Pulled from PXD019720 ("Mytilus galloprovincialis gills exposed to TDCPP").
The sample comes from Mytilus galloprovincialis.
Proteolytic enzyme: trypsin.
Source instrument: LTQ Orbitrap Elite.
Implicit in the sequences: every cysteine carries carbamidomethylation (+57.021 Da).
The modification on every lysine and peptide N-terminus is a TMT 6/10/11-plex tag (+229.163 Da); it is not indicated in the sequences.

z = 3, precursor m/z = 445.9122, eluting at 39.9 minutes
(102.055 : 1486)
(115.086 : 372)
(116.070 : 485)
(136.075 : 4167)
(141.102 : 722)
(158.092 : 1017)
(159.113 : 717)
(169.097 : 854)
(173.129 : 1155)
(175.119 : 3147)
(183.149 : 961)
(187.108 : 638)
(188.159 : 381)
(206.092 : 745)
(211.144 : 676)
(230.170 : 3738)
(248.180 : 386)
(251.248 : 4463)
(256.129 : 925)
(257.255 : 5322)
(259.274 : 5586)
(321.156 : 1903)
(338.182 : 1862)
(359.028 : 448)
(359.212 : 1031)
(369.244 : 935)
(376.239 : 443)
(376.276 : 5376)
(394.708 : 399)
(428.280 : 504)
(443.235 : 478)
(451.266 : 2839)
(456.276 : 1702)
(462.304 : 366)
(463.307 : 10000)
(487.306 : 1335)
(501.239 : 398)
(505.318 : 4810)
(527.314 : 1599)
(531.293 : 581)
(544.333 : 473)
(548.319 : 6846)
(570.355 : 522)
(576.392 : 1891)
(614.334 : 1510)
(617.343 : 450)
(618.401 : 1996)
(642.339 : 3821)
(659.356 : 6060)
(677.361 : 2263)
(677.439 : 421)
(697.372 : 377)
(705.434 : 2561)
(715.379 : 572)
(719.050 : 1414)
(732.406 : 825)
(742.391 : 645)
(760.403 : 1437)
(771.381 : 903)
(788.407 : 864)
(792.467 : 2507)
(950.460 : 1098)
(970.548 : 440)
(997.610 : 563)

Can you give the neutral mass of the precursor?
With 1.00728 as the proton mass, (m/z − 1.00728) × 3 = 1334.715 Da.

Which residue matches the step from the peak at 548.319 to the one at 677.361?
The two peaks differ by 129.042; this matches glutamate (E), residue mass 129.043.

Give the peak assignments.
[(175.12, "y1 +R"), (338.18, "y2 +Y"), (451.27, "y3 +I"), (548.32, "y4 +P"), (677.36, "y5 +E"), (950.46, "y8 +SAD"), (788.41, "b5"), (394.71, "b5++"), (443.24, "b6++ +P"), (158.09, "y1-NH3"), (321.16, "y2-NH3"), (531.29, "y4-NH3"), (456.28, "b2-NH3"), (527.31, "b3-NH3"), (642.34, "b4-NH3"), (771.38, "b5-NH3"), (102.06, "imm(E)"), (136.08, "imm(Y)"), (230.17, "intact tag")]

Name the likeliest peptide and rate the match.
RSADEPIYR
Certainty: secure

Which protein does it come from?
Major vault protein (MGAL_10B062589, A0A8B6C847), residues 6 to 14.

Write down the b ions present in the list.
b5 and b6.

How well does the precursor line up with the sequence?
The error is +0.2 ppm relative to the theoretical m/z of 445.9121.

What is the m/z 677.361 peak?
Assignment for m/z 677.361: y5, i.e. the last 5 residues (EPIYR), charge 1+.